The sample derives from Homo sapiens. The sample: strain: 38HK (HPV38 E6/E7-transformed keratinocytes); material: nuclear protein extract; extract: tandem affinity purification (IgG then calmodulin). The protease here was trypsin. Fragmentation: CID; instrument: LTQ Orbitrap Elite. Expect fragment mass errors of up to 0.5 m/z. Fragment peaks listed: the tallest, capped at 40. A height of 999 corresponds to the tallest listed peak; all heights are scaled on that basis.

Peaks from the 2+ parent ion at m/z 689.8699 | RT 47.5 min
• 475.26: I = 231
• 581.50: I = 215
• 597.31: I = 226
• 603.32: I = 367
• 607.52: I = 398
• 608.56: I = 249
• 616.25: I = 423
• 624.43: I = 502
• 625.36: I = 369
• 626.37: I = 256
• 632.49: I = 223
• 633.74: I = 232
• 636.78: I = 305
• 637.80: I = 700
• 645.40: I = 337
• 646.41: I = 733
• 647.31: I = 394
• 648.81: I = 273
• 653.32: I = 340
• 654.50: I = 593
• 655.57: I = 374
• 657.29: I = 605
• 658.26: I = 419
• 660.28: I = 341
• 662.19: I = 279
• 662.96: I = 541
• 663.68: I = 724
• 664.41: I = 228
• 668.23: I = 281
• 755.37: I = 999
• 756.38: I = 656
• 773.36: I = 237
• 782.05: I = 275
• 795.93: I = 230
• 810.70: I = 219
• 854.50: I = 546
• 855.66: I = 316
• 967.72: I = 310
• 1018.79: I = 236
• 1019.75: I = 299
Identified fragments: y7 (755.37), y8 +V (854.50), y9 +L (967.72), b6 (624.43), b8 +GE (810.70), y12-H2O²⁺ (632.49), b7-NH3 (664.41), y8 iso1 (855.66)
Top hit: PSNLLVGEDGHIK
Reliability: 50%
Also possible: anything else, 50%
Precursor neutral mass: 1377.725 Da